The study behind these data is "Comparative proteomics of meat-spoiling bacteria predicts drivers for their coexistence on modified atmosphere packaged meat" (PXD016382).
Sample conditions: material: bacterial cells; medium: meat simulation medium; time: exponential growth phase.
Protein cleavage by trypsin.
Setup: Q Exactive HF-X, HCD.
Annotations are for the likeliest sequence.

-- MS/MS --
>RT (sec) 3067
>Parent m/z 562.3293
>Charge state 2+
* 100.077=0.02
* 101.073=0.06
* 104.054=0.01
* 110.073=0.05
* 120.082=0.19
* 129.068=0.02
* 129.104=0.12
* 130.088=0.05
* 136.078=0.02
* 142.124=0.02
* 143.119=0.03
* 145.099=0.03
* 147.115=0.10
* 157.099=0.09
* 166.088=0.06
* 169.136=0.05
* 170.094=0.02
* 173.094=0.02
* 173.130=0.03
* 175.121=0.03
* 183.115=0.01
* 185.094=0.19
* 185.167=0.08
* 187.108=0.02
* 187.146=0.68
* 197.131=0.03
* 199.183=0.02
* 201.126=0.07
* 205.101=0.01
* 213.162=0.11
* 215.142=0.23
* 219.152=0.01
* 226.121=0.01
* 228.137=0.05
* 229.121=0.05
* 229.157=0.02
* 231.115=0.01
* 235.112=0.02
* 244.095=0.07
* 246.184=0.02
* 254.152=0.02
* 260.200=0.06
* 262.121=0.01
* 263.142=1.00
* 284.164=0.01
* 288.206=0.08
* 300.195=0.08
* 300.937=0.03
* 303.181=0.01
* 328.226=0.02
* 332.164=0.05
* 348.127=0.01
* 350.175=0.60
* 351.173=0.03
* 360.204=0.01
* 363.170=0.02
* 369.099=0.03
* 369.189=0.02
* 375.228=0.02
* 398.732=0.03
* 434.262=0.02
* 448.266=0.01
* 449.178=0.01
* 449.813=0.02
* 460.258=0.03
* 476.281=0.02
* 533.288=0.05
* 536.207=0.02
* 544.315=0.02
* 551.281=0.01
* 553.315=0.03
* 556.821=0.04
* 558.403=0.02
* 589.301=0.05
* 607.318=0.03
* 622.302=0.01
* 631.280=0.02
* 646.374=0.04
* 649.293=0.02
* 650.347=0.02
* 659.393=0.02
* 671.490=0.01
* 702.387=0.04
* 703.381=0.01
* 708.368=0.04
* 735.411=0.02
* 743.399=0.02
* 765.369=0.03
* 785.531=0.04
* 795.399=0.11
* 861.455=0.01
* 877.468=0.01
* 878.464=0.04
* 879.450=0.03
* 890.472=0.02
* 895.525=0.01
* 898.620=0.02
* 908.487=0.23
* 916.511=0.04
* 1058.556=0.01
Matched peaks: 110.07: immonium H, 129.10: y1-H2O, 130.09: y1-NH3, 147.12: y1, 201.13: a2, 229.12: b2, 229.16: y2-NH3, 246.18: y2, 300.20: a3, 398.73: y6^2, 448.27: y7^2, 553.32: p-H2O^2, 659.39: y5, 878.46: b7, 895.53: y7
Peptide call: DLVHWNLVK
Conf.: 90%
PTMs: none
Elemental formula: C53H82N14O13
Error: +22.6 ppm
Share of listed intensity explained: 12%
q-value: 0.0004
Observed mass: 1122.644 Da
Residues whose order the peaks leave open: D1-L2, W5-L7
Probable second peptide in the scan: TILSTMTDIK [z=2] - 215.14: b2, 260.20: y2, 328.23: b3, 375.23: y3, 476.28: y4, 607.32: y5, 708.37: y6, 795.40: y7, 908.49: y8